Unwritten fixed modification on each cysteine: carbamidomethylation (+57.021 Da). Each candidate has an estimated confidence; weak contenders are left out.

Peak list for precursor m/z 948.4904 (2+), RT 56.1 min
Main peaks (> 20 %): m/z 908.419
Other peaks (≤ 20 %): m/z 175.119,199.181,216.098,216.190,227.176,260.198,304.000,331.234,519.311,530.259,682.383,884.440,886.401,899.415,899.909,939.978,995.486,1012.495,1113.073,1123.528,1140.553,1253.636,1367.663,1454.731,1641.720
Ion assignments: y2 260.20; y3 331.23; y5 519.31; y6 682.38; y8 884.44; y9 1012.50; y10 1140.55; y11 1253.64; y12 1367.66; y13 1454.73; b2 227.18; y10-17 1123.53; a2 199.18; parent-17^2 939.98
Peptide call: LLSQSNIQQSDYSTALK (0.99)
Theoretical neutral mass: 1894.9636 Da; Error: +1.4 ppm; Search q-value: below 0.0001; From protein: Receptor-type tyrosine-protein phosphatase zeta (PTPRZ1, F1MGK5); Location: 2037-2053; Precursor neutral mass: 1894.966 Da; Order not shown by the fragments: S3-Q4, S10-D11, S13-T14, L16-K17

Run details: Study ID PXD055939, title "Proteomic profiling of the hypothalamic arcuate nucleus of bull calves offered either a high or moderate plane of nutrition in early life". Taxonomy: Bos taurus. The study asks how a high versus moderate plane of nutrition from 2 to 12 weeks of age affects the proteome of the hypothalamic arcuate nucleus in dairy bull calves, in the context of earlier reproductive development. Arcuate nucleus tissue was collected at 12 weeks of age from calves in both diet groups and analysed by label-free proteomics, alongside miRNA and mRNA sequencing. The sample: material: hypothalamic arcuate nucleus. The sample was digested using trypsin. Acquisition: HCD on Q Exactive HF.